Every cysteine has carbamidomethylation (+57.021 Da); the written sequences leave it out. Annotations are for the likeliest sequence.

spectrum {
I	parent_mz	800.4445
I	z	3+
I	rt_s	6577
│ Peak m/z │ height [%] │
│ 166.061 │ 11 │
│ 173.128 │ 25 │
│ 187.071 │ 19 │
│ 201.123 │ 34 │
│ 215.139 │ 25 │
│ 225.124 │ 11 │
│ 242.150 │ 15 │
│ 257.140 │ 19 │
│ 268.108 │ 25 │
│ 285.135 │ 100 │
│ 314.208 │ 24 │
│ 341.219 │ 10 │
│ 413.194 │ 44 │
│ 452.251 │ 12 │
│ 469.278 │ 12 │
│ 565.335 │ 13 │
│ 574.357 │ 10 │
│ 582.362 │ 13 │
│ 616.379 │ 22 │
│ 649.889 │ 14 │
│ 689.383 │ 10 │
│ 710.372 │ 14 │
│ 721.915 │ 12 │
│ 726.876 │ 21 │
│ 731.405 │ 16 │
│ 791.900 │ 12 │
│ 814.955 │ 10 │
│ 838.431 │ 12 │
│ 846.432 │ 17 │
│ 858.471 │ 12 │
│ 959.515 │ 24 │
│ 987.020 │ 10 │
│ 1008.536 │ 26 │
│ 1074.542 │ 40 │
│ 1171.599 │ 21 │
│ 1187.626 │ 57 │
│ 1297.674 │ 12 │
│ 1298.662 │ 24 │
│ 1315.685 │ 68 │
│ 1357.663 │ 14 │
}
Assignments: y(6) (574.357); y(7) +D (689.383); y(12) 2+ (649.889); y(14) 2+ +GS (721.915); y(15) 2+ +W (814.955); y(16) 2+ +S (858.471); y(18) 2+ +EQ (987.020); b(2) +TV (201.123); b(3) +I (314.208); a(2) (173.128)
Putative peptide: TVIIEQSWGSPK[+56.0262]VTKDGVTVAK
Posterior probability: 25%
Not ruled out: TVIIEQSWGSPKVTK[+56.0262]DGVTVAK 10%
The fragments leave the site open.
Measured neutral mass: 2398.312 Da

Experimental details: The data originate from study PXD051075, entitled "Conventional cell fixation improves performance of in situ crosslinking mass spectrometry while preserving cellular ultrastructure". Species listed for the study: Escherichia coli and Homo sapiens. Experimental condition: strain: A549; material: cells; treatment: no fixation; dose: 1 mM labeling reagent; time: 30 min labeling; medium: Ham's F-12K with 10% FBS. The protease here was trypsin. Data were collected with HCD fragmentation on Orbitrap Eclipse.